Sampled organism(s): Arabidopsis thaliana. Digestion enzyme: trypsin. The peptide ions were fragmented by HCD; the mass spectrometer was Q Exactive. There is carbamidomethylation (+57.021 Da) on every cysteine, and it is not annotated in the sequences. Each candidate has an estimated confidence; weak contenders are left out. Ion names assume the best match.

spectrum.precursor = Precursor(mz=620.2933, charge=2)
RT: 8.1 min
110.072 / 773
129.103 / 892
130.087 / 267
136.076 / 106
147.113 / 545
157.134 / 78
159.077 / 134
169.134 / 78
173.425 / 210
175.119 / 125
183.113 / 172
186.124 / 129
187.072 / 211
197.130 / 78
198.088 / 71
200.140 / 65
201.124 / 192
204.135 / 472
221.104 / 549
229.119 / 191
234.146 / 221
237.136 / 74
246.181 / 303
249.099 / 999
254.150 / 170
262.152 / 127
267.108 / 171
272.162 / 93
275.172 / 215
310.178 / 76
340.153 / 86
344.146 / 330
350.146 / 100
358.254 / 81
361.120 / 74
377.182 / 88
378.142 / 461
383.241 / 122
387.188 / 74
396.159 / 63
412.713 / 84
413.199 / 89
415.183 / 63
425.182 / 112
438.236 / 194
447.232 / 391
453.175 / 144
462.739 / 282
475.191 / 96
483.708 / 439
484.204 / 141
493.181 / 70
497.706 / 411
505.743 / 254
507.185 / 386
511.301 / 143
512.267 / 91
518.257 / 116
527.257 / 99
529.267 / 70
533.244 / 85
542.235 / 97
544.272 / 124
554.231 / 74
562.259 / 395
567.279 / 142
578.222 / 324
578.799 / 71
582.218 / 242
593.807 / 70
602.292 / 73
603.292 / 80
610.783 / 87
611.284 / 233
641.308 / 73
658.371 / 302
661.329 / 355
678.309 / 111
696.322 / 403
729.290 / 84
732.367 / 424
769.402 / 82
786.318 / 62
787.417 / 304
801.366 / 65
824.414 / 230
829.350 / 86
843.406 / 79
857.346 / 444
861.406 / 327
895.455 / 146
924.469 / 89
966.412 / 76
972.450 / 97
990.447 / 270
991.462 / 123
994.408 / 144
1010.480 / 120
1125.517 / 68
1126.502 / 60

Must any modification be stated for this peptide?
The answer is no.

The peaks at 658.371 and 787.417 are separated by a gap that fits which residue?
The distance between the peaks is 129.046, which fits the residue mass of glutamate (E), 129.043.

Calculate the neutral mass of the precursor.
1238.572 Da = 2 × (m/z − 1.00728).

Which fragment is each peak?
147.113 y(1), 246.181 y(2), 383.241 y(3), 511.301 y(5), 658.371 y(6), 787.417 y(7), 924.469 y(8), 462.739 y(8)^2+, 527.257 y(9)^2+, 187.072 b(2), 453.175 b(4), 582.218 b(5), 729.290 b(6), 786.318 b(7), 857.346 b(8), 994.408 b(9), 497.706 b(9)^2+, 129.103 y(1)-18, 130.087 y(1)-17, 769.402 y(7)-18, 518.257 y(9)-18^2+, 159.077 a(2), 425.182 a(4), 829.350 a(8), 966.412 a(9), 611.284 p-18^2+, 110.072 imm. H

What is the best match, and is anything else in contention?
GEEHEFGAHVK
Confidence: high, 99%

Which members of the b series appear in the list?
b2, b4, b5, b6, b7, b8 and b9.

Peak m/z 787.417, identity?
m/z 787.417 = y(7); the last 7 residues (EFGAHVK), charge 1+.

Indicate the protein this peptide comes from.
MATH domain-containing protein (At1g65150, A0A178WJD9), residues 136 to 146; the same sequence is also encoded elsewhere (other genes: 2).